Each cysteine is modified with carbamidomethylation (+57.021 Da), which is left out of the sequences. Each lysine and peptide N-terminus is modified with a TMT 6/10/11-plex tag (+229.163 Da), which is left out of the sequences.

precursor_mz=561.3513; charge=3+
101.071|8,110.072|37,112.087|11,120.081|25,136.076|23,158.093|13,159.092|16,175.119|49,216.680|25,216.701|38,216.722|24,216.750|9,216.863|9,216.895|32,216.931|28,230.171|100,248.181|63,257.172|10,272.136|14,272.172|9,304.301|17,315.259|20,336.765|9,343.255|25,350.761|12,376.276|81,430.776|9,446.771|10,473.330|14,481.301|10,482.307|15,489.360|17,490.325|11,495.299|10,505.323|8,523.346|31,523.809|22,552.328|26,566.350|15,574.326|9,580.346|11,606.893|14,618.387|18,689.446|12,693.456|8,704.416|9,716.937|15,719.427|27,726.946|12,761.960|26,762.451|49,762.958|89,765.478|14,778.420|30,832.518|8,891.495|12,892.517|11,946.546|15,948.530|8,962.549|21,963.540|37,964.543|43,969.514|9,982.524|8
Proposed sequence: KLCEGIFK
Confidence in the match: secure
Mods: only the fixed ones | Theoretical neutral mass: 1681.0205 Da | Cleavages seen: 6 of 7 | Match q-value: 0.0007 | Protein's organism: Rattus norvegicus | Measured neutral mass: 1681.032 Da
Annotated peaks: 376.276 [y1] | 523.346 [y2] | 693.456 [y4] | 982.524 [y6] | 350.761 [b2²⁺] | 430.776 [b3²⁺] | 495.299 [b4²⁺] | 523.809 [b5²⁺] | 580.346 [b6²⁺] | 120.081 [imm. F] | 230.171 [cleaved tag]

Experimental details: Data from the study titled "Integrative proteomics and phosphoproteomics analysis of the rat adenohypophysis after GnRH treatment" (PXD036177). The sample derives from Rattus norvegicus. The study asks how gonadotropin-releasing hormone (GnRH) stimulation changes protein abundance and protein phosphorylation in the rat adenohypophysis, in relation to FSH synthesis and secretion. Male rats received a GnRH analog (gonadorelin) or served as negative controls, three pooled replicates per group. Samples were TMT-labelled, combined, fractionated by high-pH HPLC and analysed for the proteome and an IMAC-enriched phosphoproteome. Recorded for this sample: material: adenohypophysis; multiplexed conditions: negative control and GnRH (gonadorelin) treated. Proteolytic enzyme: trypsin. Instrument used: Q Exactive HF. Fragmentation used: HCD.